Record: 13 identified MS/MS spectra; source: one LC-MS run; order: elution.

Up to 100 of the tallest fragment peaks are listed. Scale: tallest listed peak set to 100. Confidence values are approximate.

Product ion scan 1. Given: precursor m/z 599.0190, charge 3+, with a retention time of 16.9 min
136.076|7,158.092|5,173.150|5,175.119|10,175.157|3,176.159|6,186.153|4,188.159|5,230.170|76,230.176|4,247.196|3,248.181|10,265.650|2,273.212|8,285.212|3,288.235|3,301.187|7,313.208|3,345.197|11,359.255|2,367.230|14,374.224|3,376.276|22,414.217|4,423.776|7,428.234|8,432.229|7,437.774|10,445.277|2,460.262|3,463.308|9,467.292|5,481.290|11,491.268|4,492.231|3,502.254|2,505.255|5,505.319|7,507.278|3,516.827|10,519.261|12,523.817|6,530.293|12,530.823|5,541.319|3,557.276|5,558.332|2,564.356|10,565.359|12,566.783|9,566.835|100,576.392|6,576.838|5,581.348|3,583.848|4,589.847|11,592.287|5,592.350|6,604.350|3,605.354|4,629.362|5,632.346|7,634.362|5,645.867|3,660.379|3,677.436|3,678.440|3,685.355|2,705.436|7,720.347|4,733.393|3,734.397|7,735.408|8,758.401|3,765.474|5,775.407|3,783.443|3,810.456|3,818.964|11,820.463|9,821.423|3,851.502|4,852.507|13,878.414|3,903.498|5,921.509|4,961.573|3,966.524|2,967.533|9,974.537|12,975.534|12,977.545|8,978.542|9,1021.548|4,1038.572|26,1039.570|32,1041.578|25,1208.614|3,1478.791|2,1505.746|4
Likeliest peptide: [TMT6plex]-K[TMT6plex]GTESVTEEK[TMT6plex]
Probability: 90%
Other candidates: nothing close
What each peak is:
230.170 → whole tag
376.276 → y1
481.290 → b5 2+
437.774 → b4 2+
735.408 → y4
505.319 → y2
903.498 → y6-H2O
634.362 → y3
530.823 → b6 2+
921.509 → y6
1208.614 → y9
581.348 → b7 2+
645.867 → b8 2+
961.573 → b5
Probably mixed in: [TMT6plex]-HYVESASAQSGC[Carbamidomethyl]LR (3+, m/z 598.63): y1 175.119, y4 505.255, b2 530.293, y5 592.287, b3 629.362, y6 720.347, b4 758.401, y8 878.414

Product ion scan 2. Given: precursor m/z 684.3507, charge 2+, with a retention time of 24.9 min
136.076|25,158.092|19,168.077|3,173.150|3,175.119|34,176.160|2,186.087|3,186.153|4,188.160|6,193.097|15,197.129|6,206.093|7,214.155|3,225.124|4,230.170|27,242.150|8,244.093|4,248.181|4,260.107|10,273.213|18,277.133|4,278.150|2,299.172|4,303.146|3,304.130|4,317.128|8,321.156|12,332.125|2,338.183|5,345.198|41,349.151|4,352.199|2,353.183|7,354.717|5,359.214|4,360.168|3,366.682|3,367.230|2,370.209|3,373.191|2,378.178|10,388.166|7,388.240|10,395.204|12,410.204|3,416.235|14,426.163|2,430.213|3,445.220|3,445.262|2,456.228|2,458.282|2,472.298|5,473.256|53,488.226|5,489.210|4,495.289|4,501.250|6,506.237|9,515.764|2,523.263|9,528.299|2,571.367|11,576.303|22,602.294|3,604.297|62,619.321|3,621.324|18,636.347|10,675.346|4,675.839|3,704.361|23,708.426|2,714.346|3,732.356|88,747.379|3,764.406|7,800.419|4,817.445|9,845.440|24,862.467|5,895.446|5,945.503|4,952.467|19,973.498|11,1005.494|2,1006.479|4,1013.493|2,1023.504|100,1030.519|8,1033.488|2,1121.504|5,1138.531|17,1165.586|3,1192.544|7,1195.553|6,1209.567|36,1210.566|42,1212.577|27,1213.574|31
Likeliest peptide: [TMT6plex]-DAGMQLQGYR
Probability: 99%
Other candidates: nothing close
What each peak is:
1023.504 → y9
732.356 → b5
604.297 → b4
473.256 → b3
345.198 → b1
175.119 → y1
230.170 → whole tag
136.076 → Imm-Y
845.440 → b6
704.361 → a5
576.303 → a4
158.092 → y1-NH3
952.467 → y8
416.235 → b2
321.156 → y2-NH3
395.204 → y3
973.498 → b7
378.178 → y3-NH3
388.240 → a2
260.107 → int MQ
636.347 → y5
506.237 → y4-NH3
817.445 → a6
523.263 → y4
1030.519 → b8
242.150 → int QL
317.128 → int GMQ
388.166 → int AGMQ
764.406 → y6
501.250 → int MQLQ
338.183 → y2
895.446 → y7
349.151 → int QGY
675.346 → parent-H2O 2+
945.503 → a7
1006.479 → y9-NH3
299.172 → int LQG
747.379 → y6-NH3
619.321 → y5-NH3
675.839 → parent-NH3 2+
430.213 → int GMQL
214.155 → int QL-CO
370.209 → int QLQ
186.087 → int QG
714.346 → b5-H2O
1013.493 → b8-NH3
445.262 → a3
373.191 → int MQL

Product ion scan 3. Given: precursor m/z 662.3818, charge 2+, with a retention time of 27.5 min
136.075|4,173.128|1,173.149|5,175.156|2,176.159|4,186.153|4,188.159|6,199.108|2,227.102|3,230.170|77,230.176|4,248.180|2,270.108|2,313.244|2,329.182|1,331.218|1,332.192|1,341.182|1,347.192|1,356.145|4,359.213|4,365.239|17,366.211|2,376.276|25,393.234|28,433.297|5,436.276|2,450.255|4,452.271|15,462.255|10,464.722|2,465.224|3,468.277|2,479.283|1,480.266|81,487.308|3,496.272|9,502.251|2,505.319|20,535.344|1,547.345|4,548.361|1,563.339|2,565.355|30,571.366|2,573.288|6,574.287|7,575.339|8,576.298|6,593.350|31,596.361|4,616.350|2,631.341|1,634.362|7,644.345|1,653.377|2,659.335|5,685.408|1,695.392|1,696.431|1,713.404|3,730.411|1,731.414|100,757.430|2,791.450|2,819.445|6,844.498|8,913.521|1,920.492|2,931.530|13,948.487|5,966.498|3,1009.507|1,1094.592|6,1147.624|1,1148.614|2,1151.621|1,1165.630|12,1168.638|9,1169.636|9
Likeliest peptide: [TMT6plex]-YSIPEEK[TMT6plex]
Probability: 99%
Other candidates: nothing close
What each peak is:
731.414 → y4
480.266 → b2
230.170 → whole tag
593.350 → b3
565.355 → a3
393.234 → b1
376.276 → y1
505.319 → y2
365.239 → a1
452.271 → a2
931.530 → y6
462.255 → b2-H2O
575.339 → b3-H2O
844.498 → y5
634.362 → y3
819.445 → b5
948.487 → b6
136.075 → Imm-Y
356.145 → int PEE
227.102 → int PE
713.404 → y4-H2O
487.308 → y2-H2O
791.450 → a5
366.211 → y4 2+
920.492 → a6
653.377 → parent-H2O 2+
199.108 → int PE-CO
616.350 → y3-H2O
913.521 → y6-H2O

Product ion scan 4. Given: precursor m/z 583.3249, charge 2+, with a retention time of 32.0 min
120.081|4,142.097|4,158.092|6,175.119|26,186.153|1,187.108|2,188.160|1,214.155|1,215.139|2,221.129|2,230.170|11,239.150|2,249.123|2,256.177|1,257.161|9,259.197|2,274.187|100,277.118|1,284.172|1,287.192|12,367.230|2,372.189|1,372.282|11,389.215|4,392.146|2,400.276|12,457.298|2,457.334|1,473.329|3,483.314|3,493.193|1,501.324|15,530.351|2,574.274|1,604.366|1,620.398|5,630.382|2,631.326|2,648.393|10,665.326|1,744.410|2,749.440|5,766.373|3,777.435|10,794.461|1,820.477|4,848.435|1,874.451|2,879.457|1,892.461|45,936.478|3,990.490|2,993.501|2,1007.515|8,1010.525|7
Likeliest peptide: [TMT6plex]-GITFEDVR
Probability: 99%
Other candidates: nothing close
What each peak is:
274.187 → y2
892.461 → b6
175.119 → y1
501.324 → b3
400.276 → b2
287.192 → b1
230.170 → whole tag
372.282 → a2
777.435 → b5
648.393 → b4
257.161 → y2-NH3
158.092 → y1-NH3
749.440 → a5
620.398 → a4
120.081 → Imm-F
389.215 → y3
483.314 → b3-H2O
766.373 → y6
473.329 → a3
221.129 → int TF-CO
392.146 → int FED
259.197 → a1
630.382 → b4-H2O
874.451 → b6-H2O
215.139 → int IT
249.123 → int TF
372.189 → y3-NH3
493.193 → int TFED
256.177 → y2-H2O
277.118 → int FE
665.326 → y5
879.457 → y7

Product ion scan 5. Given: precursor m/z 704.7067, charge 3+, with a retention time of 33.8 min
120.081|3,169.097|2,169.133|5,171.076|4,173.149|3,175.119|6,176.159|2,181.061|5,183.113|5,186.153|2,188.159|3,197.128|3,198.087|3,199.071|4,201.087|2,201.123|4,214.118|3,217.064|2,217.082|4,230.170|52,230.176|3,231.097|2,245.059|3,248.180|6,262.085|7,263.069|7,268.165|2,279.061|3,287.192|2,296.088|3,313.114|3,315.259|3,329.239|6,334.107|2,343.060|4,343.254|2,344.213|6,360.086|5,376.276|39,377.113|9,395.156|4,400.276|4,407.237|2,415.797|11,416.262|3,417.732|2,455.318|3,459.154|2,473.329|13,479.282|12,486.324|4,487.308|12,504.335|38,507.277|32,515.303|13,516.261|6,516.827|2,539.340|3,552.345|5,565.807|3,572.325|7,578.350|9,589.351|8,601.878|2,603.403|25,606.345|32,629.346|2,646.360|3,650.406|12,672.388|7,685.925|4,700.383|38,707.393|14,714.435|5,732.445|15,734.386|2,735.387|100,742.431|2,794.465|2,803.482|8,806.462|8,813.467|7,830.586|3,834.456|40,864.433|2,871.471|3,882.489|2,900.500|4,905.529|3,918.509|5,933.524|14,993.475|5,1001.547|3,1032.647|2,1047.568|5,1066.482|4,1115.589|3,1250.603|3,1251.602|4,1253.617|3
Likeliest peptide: [TMT6plex]-GGYVEVVNM[Oxidation]DAEVQK[TMT6plex]
Probability: 99%
Other candidates: nothing close
What each peak is:
735.387 → b5
230.170 → whole tag
834.456 → b6
376.276 → y1
504.335 → y2
606.345 → b4
507.277 → b3
603.403 → y3
732.445 → y4
933.524 → b7
707.393 → a5
479.282 → a3
487.308 → y2-NH3
578.350 → a4
377.113 → int NM[Oxidation]D
803.482 → y5
806.462 → a6
262.085 → int NM[Oxidation]
263.069 → int M[Oxidation]D
344.213 → b2
1047.568 → b8
918.509 → y6
714.435 → y4-H2O
900.500 → y6-H2O
486.324 → y2-H2O
1001.547 → y7-CH4SO
214.118 → int VN
1115.589 → y8-CH4SO
905.529 → a7
287.192 → b1
334.107 → int M[Oxidation]DA
201.087 → int AE

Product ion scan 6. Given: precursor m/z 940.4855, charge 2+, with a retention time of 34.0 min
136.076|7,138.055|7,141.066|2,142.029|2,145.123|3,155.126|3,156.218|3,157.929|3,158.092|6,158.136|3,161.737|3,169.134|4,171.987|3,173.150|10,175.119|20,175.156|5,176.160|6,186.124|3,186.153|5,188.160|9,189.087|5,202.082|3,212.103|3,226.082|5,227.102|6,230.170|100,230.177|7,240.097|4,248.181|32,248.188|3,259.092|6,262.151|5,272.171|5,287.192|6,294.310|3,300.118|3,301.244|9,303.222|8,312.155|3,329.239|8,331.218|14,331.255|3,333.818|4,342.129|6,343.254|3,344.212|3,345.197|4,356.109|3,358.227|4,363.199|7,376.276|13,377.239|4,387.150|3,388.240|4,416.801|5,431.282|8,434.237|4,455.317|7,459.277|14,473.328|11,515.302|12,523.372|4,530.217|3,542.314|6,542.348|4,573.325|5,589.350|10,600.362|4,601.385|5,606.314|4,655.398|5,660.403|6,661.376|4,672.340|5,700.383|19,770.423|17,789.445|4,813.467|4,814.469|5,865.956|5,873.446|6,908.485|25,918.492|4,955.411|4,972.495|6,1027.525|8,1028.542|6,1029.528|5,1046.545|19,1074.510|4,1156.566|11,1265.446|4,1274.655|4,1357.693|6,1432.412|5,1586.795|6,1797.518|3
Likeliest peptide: [TMT6plex]-TQM[Oxidation]LDQEELLASTR
Probability: 99%
Other candidates: nothing close
What each peak is:
230.170 → whole tag
908.485 → parent-CH4SO 2+
175.119 → y1
1046.545 → y9
770.423 → b5-CH4SO
459.277 → b2
331.218 → b1
1156.566 → b8-CH4SO
1027.525 → b7-CH4SO
431.282 → a2
303.222 → a1
363.199 → y3
1028.542 → y9-H2O
158.092 → y1-NH3
1586.795 → b12-H2O
1357.693 → y12-CH4SO
660.403 → y6
542.314 → b3-CH4SO
655.398 → b4-CH4SO
1029.528 → y9-NH3
434.237 → y4
606.314 → b3
789.445 → y7
1274.655 → y11
918.492 → y8
387.150 → int QEE

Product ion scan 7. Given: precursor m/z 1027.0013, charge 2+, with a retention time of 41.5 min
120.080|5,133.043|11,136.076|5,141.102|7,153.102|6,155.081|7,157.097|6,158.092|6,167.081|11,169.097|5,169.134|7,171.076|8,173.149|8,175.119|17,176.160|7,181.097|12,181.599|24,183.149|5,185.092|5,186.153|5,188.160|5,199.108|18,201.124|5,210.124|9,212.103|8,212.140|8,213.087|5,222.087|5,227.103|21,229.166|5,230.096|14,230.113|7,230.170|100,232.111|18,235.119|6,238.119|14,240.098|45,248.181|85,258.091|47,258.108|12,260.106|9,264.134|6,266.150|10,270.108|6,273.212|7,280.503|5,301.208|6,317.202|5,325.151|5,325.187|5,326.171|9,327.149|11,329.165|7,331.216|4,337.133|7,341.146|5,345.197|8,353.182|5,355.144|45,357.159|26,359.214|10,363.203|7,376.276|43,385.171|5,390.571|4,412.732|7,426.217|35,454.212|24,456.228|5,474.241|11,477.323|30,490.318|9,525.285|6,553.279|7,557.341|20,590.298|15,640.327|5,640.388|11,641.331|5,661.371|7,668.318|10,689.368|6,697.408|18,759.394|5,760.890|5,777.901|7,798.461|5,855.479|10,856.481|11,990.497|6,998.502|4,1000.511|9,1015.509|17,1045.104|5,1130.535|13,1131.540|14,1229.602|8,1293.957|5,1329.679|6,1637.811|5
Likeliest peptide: [Acetyl]-AGSLPPC[Carbamidomethyl]VVDC[Carbamidomethyl]GTGYTK[TMT6plex]
Probability: 99%
Other candidates: nothing close
What each peak is:
230.170 → whole tag
240.098 → b3-H2O
376.276 → y1
477.323 → y2
697.408 → y4
1015.509 → y7
1131.540 → y8 isotope
1130.535 → y8
258.108 → b3
640.388 → y3
133.043 → Imm-C(cam)
855.479 → y6
1229.602 → y9
171.076 → b2
230.113 → a3
353.182 → b4-H2O
798.461 → y5
136.076 → Imm-Y

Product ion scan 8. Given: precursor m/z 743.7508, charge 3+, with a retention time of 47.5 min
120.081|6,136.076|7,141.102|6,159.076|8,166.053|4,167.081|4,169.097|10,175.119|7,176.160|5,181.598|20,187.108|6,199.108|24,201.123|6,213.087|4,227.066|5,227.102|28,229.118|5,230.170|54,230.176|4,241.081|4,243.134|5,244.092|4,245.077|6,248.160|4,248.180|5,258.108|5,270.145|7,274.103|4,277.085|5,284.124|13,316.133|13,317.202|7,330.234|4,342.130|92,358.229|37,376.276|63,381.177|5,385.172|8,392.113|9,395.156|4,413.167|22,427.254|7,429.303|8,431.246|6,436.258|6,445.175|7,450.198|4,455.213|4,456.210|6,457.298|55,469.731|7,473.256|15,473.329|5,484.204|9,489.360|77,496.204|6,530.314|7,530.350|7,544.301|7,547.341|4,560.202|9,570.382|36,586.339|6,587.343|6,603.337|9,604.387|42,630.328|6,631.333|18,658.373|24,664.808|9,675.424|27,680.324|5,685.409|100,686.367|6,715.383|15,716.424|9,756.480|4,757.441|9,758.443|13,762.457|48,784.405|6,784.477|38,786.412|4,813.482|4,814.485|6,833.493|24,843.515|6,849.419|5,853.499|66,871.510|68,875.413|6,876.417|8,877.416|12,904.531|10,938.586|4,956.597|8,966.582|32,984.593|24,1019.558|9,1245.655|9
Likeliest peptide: [TMT6plex]-QVIDVSLPEDAASADLK[TMT6plex]
Probability: 99%
Other candidates: nothing close
What each peak is:
685.409 → b4
342.130 → int PED
489.360 → y2
871.510 → b6
853.499 → b6-H2O
376.276 → y1
457.298 → b2
230.170 → whole tag
762.457 → y5
604.387 → y3
784.477 → b5
358.229 → b1
570.382 → b3
966.582 → b7-H2O
227.102 → int PE
675.424 → y4
199.108 → int PE-CO
833.493 → y6
984.593 → b7
413.167 → int PEDA
904.531 → y7
169.097 → int VS-H2O
1245.655 → y10
484.204 → int PEDAA
1019.558 → y8
956.597 → a7
429.303 → a2
159.076 → int AS
427.254 → int VIDV
245.077 → int ED
843.515 → a6
201.123 → int SL
187.108 → int VS
229.118 → int ID
258.108 → int DAA
227.066 → int ED-H2O
330.234 → a1
274.103 → int SAD
756.480 → a5
455.213 → int LPED

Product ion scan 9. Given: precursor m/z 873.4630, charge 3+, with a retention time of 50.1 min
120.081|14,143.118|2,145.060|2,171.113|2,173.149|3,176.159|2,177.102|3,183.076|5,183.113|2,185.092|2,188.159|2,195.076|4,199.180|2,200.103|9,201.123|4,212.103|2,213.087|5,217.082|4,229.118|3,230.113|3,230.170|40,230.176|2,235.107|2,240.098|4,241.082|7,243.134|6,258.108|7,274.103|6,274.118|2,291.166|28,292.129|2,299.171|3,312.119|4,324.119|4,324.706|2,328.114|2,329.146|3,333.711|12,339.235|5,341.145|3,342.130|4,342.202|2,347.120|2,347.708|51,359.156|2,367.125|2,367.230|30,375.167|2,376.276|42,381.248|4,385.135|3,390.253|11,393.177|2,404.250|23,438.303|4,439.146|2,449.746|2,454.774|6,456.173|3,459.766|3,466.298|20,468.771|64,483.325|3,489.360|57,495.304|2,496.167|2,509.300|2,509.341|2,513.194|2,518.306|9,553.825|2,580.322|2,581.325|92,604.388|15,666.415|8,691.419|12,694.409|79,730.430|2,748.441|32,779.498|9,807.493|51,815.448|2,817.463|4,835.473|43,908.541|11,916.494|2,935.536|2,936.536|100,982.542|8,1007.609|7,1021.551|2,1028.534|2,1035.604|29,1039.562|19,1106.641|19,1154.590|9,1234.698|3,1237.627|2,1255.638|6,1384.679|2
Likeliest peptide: [TMT6plex]-HVDLLEVAQETDGFSGSDLK[TMT6plex]
Probability: 99%
Other candidates: nothing close
What each peak is:
936.536 → b6
581.325 → b3
694.409 → b4
468.771 → b6 2+
489.360 → y2
807.493 → b5
347.708 → b4 2+
835.473 → y6
376.276 → y1
230.170 → whole tag
748.441 → y5
367.230 → b1
1035.604 → b7
291.166 → b3 2+
404.250 → b5 2+
466.298 → b2
1039.562 → y8
1106.641 → b8
604.388 → y3
120.081 → Imm-F
691.419 → y4
908.541 → a6
200.103 → int AQ
518.306 → b7 2+
779.498 → a5
1154.590 → y9
982.542 → y7
666.415 → a4
1007.609 → a7
258.108 → int QE
1255.638 → y10
274.103 → int TDG
243.134 → int LE
339.235 → a1
817.463 → y6-H2O
201.123 → int DL-CO
438.303 → a2
240.098 → int QE-H2O
217.082 → int TD
1234.698 → b9
459.766 → b6-H2O 2+
329.146 → int AQE
341.145 → int QET-H2O
229.118 → int DL
299.171 → int VAQ
230.113 → int QE-CO
171.113 → int VA
143.118 → int VA-CO
553.825 → b8 2+
274.118 → int GFS-H2O
730.430 → y5-H2O
292.129 → int GFS
1384.679 → y11
347.120 → int SGSD
342.202 → int DLL
1237.627 → y10-H2O
359.156 → int QET
1021.551 → y8-H2O
145.060 → int SG
235.107 → int FS
509.300 → b7-H2O 2+

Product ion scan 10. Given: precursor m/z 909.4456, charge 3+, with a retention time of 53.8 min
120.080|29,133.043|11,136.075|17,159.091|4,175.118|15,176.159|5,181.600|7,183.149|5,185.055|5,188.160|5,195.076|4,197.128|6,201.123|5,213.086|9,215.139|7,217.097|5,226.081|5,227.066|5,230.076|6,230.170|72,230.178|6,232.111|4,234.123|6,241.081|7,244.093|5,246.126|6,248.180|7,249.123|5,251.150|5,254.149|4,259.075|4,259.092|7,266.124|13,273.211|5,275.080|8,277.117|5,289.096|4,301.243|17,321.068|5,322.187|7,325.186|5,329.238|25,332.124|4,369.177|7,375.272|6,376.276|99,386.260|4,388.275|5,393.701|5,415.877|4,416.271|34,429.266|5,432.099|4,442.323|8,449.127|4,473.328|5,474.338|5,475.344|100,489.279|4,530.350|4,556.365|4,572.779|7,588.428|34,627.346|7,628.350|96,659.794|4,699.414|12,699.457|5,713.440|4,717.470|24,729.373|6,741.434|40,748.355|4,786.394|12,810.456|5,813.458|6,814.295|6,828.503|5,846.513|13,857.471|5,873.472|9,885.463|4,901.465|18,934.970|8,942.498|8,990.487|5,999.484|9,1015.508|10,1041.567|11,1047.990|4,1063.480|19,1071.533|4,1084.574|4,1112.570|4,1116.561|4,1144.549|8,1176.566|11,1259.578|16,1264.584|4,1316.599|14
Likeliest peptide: [TMT6plex]-VLM[Oxidation]EDDDLYSC[Carbamidomethyl]VVENPISQVR
Probability: 90%
Other candidates: nothing close
What each peak is:
230.170 → whole tag
329.238 → b1
1063.480 → b7
136.075 → Imm-Y
301.243 → a1
175.118 → y1
699.414 → y6
1176.566 → b8
133.043 → Imm-C(cam)
1041.567 → y9
999.484 → b7-CH4SO
942.498 → y8
442.323 → b2
813.458 → y7
1112.570 → b8-CH4SO
489.279 → y4

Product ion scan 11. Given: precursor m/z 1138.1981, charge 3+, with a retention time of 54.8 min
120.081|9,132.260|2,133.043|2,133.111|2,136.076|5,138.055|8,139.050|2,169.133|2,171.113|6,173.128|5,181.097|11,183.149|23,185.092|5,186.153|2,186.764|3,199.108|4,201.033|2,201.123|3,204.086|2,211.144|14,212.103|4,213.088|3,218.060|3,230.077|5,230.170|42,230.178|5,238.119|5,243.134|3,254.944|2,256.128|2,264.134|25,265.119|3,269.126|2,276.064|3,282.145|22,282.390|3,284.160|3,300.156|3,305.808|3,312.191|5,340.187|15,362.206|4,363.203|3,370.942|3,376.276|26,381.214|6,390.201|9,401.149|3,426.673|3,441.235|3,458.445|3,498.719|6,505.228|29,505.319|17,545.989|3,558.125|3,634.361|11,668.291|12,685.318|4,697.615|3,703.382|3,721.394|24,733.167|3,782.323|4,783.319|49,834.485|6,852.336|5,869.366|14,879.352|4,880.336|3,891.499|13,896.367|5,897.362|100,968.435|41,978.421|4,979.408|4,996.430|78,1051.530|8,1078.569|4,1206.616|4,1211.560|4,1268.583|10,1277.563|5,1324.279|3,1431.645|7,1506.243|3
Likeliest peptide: [TMT6plex]-C[Carbamidomethyl]DYDNVPTTVFTPLEYGC[Carbamidomethyl]C[Carbamidomethyl]GLSEEK[TMT6plex]
Probability: 99%
Other candidates: nothing close
What each peak is:
897.362 → b5
996.430 → b6
783.319 → b4
230.170 → whole tag
968.435 → a6
505.228 → b2
376.276 → y1
721.394 → y4
183.149 → int PL-CO
282.145 → int PTT-H2O
505.319 → y2
340.187 → int PLE
211.144 → int PL
869.366 → a5
891.499 → y6
668.291 → b3
634.361 → y3
181.097 → int PT-H2O
1268.583 → y9
120.081 → Imm-F
390.201 → b1
1051.530 → y7
1431.645 → y10
171.113 → int GL
834.485 → y5
312.191 → int TPL
173.128 → int TV-CO
1277.563 → b9-H2O
136.076 → Imm-Y
230.077 → int DN
879.352 → b5-H2O
978.421 → b6-H2O
199.108 → int PT
1211.560 → y8
362.206 → a1
979.408 → b6-NH3
201.123 → int TV
218.060 → int GC[Carbamidomethyl]
880.336 → b5-NH3
300.156 → int PTT
441.235 → int TPLE
243.134 → int LE
703.382 → y4-H2O
133.043 → Imm-C(cam)

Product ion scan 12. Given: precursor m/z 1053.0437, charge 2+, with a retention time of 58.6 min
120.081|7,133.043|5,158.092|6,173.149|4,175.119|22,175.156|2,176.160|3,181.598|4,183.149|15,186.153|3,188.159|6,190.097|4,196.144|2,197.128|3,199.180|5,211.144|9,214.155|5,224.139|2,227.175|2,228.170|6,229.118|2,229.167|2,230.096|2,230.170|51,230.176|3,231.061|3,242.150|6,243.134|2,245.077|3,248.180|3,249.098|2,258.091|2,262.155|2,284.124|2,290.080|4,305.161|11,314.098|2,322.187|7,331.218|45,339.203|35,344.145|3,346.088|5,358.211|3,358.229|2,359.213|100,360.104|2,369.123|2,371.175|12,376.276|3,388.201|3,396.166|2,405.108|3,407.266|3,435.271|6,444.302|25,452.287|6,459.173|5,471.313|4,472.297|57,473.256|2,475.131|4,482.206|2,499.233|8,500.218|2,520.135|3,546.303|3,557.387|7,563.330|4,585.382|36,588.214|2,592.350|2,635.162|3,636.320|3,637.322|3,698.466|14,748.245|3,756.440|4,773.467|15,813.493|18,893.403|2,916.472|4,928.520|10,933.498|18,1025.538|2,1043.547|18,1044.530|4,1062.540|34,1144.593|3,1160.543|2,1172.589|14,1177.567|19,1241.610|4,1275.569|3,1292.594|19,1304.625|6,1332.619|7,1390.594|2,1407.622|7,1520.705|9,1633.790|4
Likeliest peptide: [TMT6plex]-EIILDDDEC[Carbamidomethyl]PLQIFR
Probability: 99%
Other candidates: nothing close
What each peak is:
359.213 → b1
472.297 → b2
230.170 → whole tag
331.218 → a1
585.382 → b3
339.203 → int PLQ
1062.540 → y8
444.302 → a2
175.119 → y1
1292.594 → y10
1177.567 → y9
933.498 → y7
813.493 → b5
1043.547 → b7
773.467 → y6
183.149 → int PL-CO
698.466 → b4
1172.589 → b8
371.175 → int C[Carbamidomethyl]PL
305.161 → y2-NH3
928.520 → b6
211.144 → int PL
1520.705 → y12
499.233 → int C[Carbamidomethyl]PLQ
120.081 → Imm-F
1407.622 → y11
1332.619 → b9
322.187 → y2
557.387 → a3
452.287 → int PLQI
1304.625 → a9
435.271 → y3
242.150 → int LQ
158.092 → y1-NH3
214.155 → int LQ-CO
346.088 → int DDD
199.180 → int II-CO
459.173 → int LDDD
133.043 → Imm-C(cam)
756.440 → y6-NH3
1633.790 → y13
1044.530 → parent-NH3 2+
563.330 → y4
916.472 → y7-NH3
475.131 → int DDDE
290.080 → int EC[Carbamidomethyl]
405.108 → int DEC[Carbamidomethyl]
245.077 → int DE
344.145 → int LDD
520.135 → int DDEC[Carbamidomethyl]
231.061 → int DD
1144.593 → a8
546.303 → y4-NH3
1275.569 → y10-NH3
360.104 → int DDE
227.175 → int II
229.118 → int LD
258.091 → int C[Carbamidomethyl]P
1160.543 → y9-NH3
230.096 → int C[Carbamidomethyl]P-CO
500.218 → int EC[Carbamidomethyl]PL
1025.538 → b7-H2O
1390.594 → y11-NH3

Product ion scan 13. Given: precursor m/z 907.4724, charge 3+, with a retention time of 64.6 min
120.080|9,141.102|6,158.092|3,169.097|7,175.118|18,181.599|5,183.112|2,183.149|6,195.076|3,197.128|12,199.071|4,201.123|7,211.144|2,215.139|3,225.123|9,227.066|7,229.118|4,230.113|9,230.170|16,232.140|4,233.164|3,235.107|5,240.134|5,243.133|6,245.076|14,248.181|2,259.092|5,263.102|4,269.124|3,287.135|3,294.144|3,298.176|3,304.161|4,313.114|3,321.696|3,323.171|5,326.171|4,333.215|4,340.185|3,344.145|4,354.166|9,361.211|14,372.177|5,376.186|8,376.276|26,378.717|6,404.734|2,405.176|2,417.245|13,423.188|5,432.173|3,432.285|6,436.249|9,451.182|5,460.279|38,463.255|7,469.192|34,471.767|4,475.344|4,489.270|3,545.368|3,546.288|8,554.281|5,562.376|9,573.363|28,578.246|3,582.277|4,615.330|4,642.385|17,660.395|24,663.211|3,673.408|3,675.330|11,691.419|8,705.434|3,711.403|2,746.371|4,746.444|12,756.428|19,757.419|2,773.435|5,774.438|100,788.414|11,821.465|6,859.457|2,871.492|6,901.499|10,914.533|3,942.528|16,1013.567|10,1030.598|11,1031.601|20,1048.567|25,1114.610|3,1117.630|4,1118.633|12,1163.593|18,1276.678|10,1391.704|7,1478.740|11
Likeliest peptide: [TMT6plex]-MVISNPAATQSDIDFLIEEIER
Probability: 99%
Other candidates: nothing close
What each peak is:
774.438 → b5
460.279 → b2
573.363 → b3
1048.567 → y8
660.395 → b4
756.428 → b5-H2O
175.118 → y1
1163.593 → y9
642.385 → b4-H2O
942.528 → b7
230.170 → whole tag
361.211 → b1
417.245 → y3
746.444 → a5
675.330 → y5
788.414 → y6
1478.740 → y12
901.499 → y7
1276.678 → y10
1013.567 → b8
354.166 → int IEE-H2O
230.113 → int TQ
225.123 → int IE-H2O
120.080 → Imm-F
546.288 → y4
376.186 → int IDF
201.123 → int IS
169.097 → int PA
1391.704 → y11
243.133 → int IE
871.492 → b6
141.102 → int PA-CO
432.285 → a2
240.134 → int PAA
259.092 → int EE
235.107 → int DF-CO
372.177 → int IEE
344.145 → int DID
304.161 → y2
333.215 → a1
229.118 → int DI
263.102 → int DF
287.135 → y2-NH3
432.173 → int TQSD
489.270 → int IDFL
158.092 → y1-NH3
1114.610 → b9
545.368 → a3
914.533 → a7
215.139 → int IE-CO
757.419 → b5-NH3
183.112 → int IS-H2O

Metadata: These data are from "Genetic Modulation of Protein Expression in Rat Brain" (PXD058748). Sample source (organism): Rattus norvegicus. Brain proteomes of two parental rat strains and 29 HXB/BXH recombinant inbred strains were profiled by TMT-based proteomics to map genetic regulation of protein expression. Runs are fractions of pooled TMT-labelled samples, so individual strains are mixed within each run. Conditions of this sample: material: whole brain. The protease here was trypsin. The peptide ions were fragmented by HCD; the mass spectrometer was Orbitrap Fusion.